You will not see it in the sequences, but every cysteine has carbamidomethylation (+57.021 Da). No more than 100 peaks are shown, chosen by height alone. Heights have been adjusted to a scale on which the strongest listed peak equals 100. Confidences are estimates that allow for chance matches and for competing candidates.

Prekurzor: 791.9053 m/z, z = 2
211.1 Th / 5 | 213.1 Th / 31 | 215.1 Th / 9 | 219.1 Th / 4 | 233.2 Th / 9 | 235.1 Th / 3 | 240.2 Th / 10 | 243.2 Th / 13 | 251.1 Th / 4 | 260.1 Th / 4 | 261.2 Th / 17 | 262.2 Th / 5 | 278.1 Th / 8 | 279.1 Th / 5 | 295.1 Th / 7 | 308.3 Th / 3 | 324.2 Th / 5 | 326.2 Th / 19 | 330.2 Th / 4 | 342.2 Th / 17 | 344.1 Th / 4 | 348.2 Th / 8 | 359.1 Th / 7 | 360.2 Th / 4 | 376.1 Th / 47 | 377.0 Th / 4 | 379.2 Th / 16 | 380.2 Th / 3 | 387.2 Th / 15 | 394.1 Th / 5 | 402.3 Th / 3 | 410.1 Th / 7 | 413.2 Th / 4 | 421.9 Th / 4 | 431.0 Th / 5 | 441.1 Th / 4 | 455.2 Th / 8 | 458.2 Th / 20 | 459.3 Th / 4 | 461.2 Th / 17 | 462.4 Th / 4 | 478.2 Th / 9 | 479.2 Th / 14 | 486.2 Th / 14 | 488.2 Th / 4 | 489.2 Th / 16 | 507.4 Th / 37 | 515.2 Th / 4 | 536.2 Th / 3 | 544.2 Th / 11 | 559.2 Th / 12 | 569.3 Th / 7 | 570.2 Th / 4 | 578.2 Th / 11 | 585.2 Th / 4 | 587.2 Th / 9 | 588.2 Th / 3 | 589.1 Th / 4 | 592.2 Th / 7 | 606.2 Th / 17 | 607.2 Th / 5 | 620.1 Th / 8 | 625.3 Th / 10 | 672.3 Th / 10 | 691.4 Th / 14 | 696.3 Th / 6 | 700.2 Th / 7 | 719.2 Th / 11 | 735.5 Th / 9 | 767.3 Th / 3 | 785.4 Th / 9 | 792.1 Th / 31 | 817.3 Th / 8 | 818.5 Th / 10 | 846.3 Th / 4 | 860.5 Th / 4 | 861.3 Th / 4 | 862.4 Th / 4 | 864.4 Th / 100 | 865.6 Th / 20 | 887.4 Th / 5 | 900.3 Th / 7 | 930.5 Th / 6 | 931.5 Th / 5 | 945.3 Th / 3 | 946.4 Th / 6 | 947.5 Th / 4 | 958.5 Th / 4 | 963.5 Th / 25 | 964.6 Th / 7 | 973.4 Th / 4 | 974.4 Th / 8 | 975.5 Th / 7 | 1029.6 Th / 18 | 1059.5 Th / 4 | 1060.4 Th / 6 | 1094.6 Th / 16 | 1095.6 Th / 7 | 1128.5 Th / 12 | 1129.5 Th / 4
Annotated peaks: 864.4 -> y8 | 963.5 -> y9 | 865.6 -> y8 M+1 | 326.2 -> b3 | 261.2 -> y2-NH3 | 461.2 -> a4 or y4-NH3 | 1094.6 -> y10 | 489.2 -> b4 | 379.2 -> y3 | 691.4 -> a6 | 719.2 -> b6 | 625.3 -> y5 | 478.2 -> y4 | 735.5 -> y13^2 | 620.1 -> b5 | 278.1 -> y2 | 964.6 -> y9 M+1 | 1095.6 -> y10 M+1 | 592.2 -> a5 | 696.3 -> y6 | 211.1 -> b2 | 887.4 -> b8 | 260.1 -> y2-H2O | 958.5 -> b9 | 380.2 -> y3 M+1
Leading candidate: LPDYMVPAAFVTMK
Confidence: confident, 99%
Chemical formula: C74H115N15O19S2
Mass error: +1.6 ppm
Share of listed intensity explained: 36%
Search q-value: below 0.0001
Observed mass: 1581.796 Da

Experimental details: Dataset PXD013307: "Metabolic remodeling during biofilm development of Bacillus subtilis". Sample organism: Bacillus subtilis subsp. subtilis NCIB 3610 = ATCC 6051 = DSM 10. Sample conditions: strain: NCIB 3610; material: pellicle biofilm cells; time: 28 h. Cleavage enzyme: trypsin. Method used for fragmentation: HCD. Fragment m/z values are accurate only to about 0.5.